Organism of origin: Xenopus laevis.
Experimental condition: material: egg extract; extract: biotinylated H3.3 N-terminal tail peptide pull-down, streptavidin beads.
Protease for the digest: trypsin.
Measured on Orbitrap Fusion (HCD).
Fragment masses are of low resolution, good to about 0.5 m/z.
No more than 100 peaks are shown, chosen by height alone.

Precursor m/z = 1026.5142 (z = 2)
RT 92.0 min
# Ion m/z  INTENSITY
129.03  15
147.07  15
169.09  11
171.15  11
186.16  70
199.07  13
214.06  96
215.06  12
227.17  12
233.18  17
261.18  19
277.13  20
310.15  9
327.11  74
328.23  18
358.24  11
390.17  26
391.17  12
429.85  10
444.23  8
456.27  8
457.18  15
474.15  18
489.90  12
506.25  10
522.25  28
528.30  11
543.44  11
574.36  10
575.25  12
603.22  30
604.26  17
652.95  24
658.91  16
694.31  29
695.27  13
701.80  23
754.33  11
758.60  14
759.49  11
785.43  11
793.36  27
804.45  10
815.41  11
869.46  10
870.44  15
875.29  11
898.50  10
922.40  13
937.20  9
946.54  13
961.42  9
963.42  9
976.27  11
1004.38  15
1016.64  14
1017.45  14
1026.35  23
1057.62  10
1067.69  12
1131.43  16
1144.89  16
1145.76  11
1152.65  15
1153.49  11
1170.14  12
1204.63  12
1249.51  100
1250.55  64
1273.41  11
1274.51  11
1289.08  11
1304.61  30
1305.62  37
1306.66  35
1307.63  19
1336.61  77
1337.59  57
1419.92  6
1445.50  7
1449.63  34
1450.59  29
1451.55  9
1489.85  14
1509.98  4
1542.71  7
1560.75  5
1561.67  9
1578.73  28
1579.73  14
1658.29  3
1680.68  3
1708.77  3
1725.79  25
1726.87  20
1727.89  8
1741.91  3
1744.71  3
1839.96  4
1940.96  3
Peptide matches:
1) NVIFEITPTDEVGDFEVK (very high)
PTMs: none
Molecular formula: C93H142N20O32
Explained intensity: 43%
Protein match: Ras GTPase-activating-like protein IQGAP1 (iqgap1.S, A0A1L8GSR1)
Location: 1587-1604
Explained peaks: 214.06 [b_2] | 1336.61 [y_12] | 327.11 [b_3] | 186.16 [a_2] | 1337.59 [y_12+i] | 1449.63 [y_13] | 603.22 [b_5] | 694.31 [y_6] | 1450.59 [y_13+i] | 522.25 [y_4] | 1578.73 [y_14] | 793.36 [y_7] | 1725.79 [y_15] | 1726.87 [y_15+i] | 474.15 [b_4] | 129.03 [y_1-H2O] | 147.07 [y_1] | 457.18 [b_4-NH3] | 1579.73 [y_14+i] | 922.40 [y_8] | 695.27 [y_6+i] | 575.25 [a_5] | 358.24 [y_3-NH3] | 310.15 [b_3-NH3] | 1561.67 [y_14-NH3] | 456.27 [b_4-H2O] | 1560.75 [y_14-H2O] | 1708.77 [y_15-NH3]